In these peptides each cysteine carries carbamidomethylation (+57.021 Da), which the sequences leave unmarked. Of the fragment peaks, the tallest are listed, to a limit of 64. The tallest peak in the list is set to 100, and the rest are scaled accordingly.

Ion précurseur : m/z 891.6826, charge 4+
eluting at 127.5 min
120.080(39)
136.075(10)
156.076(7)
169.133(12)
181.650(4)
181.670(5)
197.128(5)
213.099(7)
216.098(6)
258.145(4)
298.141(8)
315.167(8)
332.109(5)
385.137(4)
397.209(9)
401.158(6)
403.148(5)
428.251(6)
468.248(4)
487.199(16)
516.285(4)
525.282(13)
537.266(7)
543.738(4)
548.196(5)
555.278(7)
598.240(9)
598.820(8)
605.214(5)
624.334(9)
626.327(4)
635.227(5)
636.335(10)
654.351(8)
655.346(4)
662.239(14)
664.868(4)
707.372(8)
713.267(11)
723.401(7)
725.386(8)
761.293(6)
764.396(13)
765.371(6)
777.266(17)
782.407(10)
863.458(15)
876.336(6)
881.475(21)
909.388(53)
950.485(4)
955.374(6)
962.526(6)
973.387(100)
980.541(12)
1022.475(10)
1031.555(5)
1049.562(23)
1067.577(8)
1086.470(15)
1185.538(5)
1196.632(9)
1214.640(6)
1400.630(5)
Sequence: VGTPAEVAGVVSFLASEDASYISGAVIPVDGGM[Oxidation]GMGH
ID confidence: 0.85
Could also be: VGTPAEVAGVVSFLASEDASYISGAVIPVDGGMGM[Oxidation]GH 0.10
The fragments leave the site open.
Chemical formula: C155H243N39O53S2
Theoretical neutral mass: 3562.6960 Da
Marked peaks (best match): {"immonium F": 120.080, "immonium Y": 136.075, "y1": 156.076, "PV-CO internal": 169.133, "PV internal": 197.128, "y2": 213.099, "SGA internal": 216.098, "b3": 258.145, "PAE internal": 298.141, "SGAV internal": 315.167, "SED internal": 332.109, "PAEV internal": 397.209, "y4": 401.158, "ASED internal": 403.148, "PAEVA internal": 468.248, "y10^2": 487.199, "b6-H2O": 537.266, "y11^2": 543.738, "y5": 548.196, "b6": 555.278, "y7-CH4SO": 598.240, "y6": 605.214, "b7-H2O": 636.335, "b7": 654.351, "y7": 662.239, "b8-H2O": 707.372, "y8-CH4SO": 713.267, "b8": 725.386, "b9-H2O": 764.396, "y8": 777.266, "b9": 782.407, "b10-H2O": 863.458, "y9": 876.336, "b10": 881.475, "y10-CH4SO": 909.388, "y10-H2O": 955.374, "b11-H2O": 962.526, "y10": 973.387, "b11": 980.541, "y11-CH4SO": 1022.475, "b12-H2O": 1049.562, "b12": 1067.577, "y11": 1086.470, "y12": 1185.538, "b13-H2O": 1196.632, "b13": 1214.640, "y15": 1400.630}

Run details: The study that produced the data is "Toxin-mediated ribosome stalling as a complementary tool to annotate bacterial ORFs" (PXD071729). Sample from Mycobacterium tuberculosis H37Rv. The digestion used trypsin. Tandem mass spectra were obtained on Orbitrap Eclipse.